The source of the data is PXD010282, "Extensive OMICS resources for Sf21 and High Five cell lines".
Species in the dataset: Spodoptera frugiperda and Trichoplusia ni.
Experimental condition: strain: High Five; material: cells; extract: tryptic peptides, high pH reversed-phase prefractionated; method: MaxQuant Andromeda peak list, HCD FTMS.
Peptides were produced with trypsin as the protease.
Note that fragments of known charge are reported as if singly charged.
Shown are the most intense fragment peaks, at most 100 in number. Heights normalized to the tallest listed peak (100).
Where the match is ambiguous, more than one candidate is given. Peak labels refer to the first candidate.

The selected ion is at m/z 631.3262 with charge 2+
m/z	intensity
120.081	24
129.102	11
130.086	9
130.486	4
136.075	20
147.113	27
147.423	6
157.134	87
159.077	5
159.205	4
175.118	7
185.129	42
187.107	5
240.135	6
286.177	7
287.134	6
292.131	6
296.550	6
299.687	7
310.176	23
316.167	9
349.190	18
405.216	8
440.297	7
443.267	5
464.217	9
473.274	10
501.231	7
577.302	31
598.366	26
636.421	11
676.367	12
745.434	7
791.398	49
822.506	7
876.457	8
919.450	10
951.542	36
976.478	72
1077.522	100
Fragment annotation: y1 +K at 147.113, y3 +AM at 349.190, y4 +D at 464.217, y5 +L at 577.302, y6 +V at 676.367, y7 +D at 791.398, y8 +Q at 919.450, y9 +G at 976.478, y10 +T at 1077.522, b2 +AL at 185.129, b3 +T at 286.177, y1-H2O at 129.102, y1-NH3 at 130.086, a2 at 157.134, int TG at 159.077, int TGQ at 287.134
Candidate sequences: {"ALTGQDVLDAMK": "99%"}
Modified residues: none
Formula: C53H92N14O19S
Intensity explained: 65%
Bond coverage: 9 of 11
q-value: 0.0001
Species: Trichoplusia ni